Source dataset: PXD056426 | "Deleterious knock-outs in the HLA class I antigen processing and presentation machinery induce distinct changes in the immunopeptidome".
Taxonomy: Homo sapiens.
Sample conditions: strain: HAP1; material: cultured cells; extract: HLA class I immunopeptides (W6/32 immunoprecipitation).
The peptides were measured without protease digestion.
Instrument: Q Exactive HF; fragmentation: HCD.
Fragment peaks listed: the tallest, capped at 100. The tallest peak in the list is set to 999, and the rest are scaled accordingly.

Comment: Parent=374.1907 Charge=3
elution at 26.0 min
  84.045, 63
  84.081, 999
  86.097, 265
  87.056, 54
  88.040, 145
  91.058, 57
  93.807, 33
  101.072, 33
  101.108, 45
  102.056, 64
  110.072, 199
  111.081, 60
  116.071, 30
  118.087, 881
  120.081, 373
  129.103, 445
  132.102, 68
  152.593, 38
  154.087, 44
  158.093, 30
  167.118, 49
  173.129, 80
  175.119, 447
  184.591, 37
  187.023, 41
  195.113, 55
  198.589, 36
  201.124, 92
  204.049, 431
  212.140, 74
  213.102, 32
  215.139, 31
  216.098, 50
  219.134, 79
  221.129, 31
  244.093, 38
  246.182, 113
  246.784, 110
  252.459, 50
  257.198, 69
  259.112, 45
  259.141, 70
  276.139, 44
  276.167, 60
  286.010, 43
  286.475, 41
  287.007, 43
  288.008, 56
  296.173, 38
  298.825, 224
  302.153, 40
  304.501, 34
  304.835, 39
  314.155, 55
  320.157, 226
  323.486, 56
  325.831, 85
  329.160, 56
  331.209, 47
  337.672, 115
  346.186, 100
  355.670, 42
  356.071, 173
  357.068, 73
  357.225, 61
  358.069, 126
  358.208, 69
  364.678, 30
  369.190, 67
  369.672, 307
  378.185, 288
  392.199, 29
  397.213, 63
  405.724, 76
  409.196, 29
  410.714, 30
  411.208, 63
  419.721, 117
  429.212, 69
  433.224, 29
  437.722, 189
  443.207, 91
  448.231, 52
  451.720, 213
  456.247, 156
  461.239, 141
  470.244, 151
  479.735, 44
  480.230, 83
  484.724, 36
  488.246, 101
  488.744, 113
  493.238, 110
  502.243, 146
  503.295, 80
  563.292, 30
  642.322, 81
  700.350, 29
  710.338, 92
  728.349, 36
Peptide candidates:
1. KM(+15.99)HARDFTV	90%
Chemical formula: C48H77N15O14S
Matched intensity: 38%
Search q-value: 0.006
Measured neutral mass: 1119.550 Da
Order taken from the database: K1-M2, H3-D6
Assigned peaks: 84.081 = Imm-K-NH3 | 88.040 = Imm-D | 101.108 = a1 | 110.072 = Imm-H | 118.087 = y1 | 120.081 = Imm-F | 198.589 = b3-NH3++ | 201.124 = y2-H2O | 212.140 = b2-CH4SO | 219.134 = y2 | 259.112 = b2-NH3 | 276.139 = b2 | 369.672 = b6-NH3++ | 378.185 = b6++ | 443.207 = b7-NH3++ | 451.720 = b7++ | 480.230 = internal HARD | 493.238 = b8-H2O++ | 502.243 = b8++